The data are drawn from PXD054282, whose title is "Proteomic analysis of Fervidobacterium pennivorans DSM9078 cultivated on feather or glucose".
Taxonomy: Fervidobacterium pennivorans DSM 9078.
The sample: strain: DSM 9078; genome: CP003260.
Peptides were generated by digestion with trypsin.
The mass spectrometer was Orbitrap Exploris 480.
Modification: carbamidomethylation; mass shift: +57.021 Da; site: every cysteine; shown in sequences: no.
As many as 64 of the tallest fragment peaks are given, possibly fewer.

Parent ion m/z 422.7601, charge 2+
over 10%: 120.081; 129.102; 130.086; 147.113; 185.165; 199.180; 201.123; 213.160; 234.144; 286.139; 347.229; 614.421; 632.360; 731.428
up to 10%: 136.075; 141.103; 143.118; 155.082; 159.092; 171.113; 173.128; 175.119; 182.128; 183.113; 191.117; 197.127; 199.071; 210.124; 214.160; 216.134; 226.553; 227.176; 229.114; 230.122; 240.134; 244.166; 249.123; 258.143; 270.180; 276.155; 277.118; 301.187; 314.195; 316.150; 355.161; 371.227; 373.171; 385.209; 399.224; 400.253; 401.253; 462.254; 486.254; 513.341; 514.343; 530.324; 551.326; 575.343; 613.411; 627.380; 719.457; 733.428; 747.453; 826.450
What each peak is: 147.113 (y1), 234.144 (y2), 347.229 (y3), 462.254 (y4), 575.343 (y5), 632.360 (y6), 731.428 (y7), 213.160 (b2), 270.180 (b3), 129.102 (y1-H2O), 130.086 (y1-NH3), 216.134 (y2-H2O), 185.165 (a2), 143.118 (internal-GL-CO), 171.113 (internal-GL), 173.128 (internal-LS-CO), 183.113 (internal-LS-H2O), 201.123 (internal-LS), 286.139 (internal-GLD), 316.150 (internal-DLS), 385.209 (internal-VGLD), 399.224 (internal-GLDL)
Putative peptide: LVGLDLSK
ID confidence: 99%
PTMs: none
Molecular formula: C38H69N9O12
Calculated mass: 843.5066 Da
Error: -1.1 ppm
Matched intensity: 66%